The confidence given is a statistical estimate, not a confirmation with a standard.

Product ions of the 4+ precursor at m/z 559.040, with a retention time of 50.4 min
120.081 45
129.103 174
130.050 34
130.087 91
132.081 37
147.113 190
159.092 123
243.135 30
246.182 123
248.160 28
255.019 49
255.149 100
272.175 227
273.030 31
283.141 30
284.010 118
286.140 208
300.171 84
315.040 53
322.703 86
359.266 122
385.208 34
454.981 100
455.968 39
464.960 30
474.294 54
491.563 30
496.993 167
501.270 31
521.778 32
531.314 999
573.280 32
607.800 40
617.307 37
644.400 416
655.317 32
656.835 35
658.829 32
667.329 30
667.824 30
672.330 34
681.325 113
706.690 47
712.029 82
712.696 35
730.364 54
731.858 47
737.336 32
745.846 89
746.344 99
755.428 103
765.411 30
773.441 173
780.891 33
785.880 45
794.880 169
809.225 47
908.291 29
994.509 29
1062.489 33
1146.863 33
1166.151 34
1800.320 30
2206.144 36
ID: [Acetyl]-DVKFIQVDIC[Carbamidomethyl]AEELGNNVK
Confidence: 90%
Modified residues: acetylation on the N-terminus and carbamidomethylation on C10 | Calculated mass: 2232.1096 Da | From protein: 2-hydroxyacyl-CoA lyase 1 (HACL1, Q9UJ83) | Protein's organism: Homo sapiens | Residues the ladder does not order: D1-K3, F4-I5, Q6-V7, D8-N17
Identified fragments:
mz,ion
147.113,y1
246.182,y2
681.325,y12²⁺
794.880,y14²⁺
385.208,b3
129.103,y1-H2O
130.087,y1-NH3
785.880,y14-H2O²⁺
130.050,a1
120.081,Imm-F

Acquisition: Sample organism: Homo sapiens. For these spectra the fragmentation method was HCD.